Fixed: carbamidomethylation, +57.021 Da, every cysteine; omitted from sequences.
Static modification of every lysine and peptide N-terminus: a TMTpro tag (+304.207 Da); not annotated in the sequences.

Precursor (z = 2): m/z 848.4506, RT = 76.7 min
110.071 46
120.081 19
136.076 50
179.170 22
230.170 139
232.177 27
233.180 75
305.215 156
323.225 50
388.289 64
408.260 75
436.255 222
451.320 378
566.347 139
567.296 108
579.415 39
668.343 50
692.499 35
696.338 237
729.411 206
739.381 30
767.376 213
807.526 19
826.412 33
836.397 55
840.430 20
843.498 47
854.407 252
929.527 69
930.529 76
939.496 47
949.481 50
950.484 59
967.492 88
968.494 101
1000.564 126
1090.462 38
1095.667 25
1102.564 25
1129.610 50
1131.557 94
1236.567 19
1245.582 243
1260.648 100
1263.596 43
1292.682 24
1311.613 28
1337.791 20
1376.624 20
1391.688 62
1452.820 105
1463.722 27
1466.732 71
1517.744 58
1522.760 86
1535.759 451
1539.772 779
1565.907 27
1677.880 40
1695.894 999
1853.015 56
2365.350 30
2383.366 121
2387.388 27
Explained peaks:
Imm-Y: 136.08
cleaved tag: 305.22
a1: 408.26
b1: 436.26
y1: 451.32
y2: 566.35
b2: 567.30
a3: 668.34
b3: 696.34
y3: 729.41
a4: 739.38
b4: 767.38
a5: 826.41
b5-H2O: 836.40
b5: 854.41
y5: 929.53
y5 iso1: 930.53
a6: 939.50
b6-H2O: 949.48
b6-H2O iso1: 950.48
b6: 967.49
b6 iso1: 968.49
y6: 1000.56
y7: 1129.61
b8: 1245.58
y8: 1260.65
precursor: 1695.89
Best match: MMEASLYDK
Reliability: 0.99
Modified residues: only the fixed ones
Precursor mass error: -0.1 ppm
Share of listed intensity explained: 59%
Cleavages seen: 8 of 8
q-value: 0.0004
Source protein: Dedicator of cytokinesis protein 4 (Dock4, A0A8I5ZNR8)
Location: 1306-1314
Precursor neutral mass: 1694.887 Da

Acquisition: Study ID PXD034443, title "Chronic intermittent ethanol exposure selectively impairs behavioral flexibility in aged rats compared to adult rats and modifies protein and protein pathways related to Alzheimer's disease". Species of origin: Rattus norvegicus. Experimental condition: material: hippocampus; time: young adult (8 weeks old at start); tmt mix: ethanol gavage and water gavage rats; fraction: 4. Protease for the digest: trypsin. Data were collected on Q Exactive HF.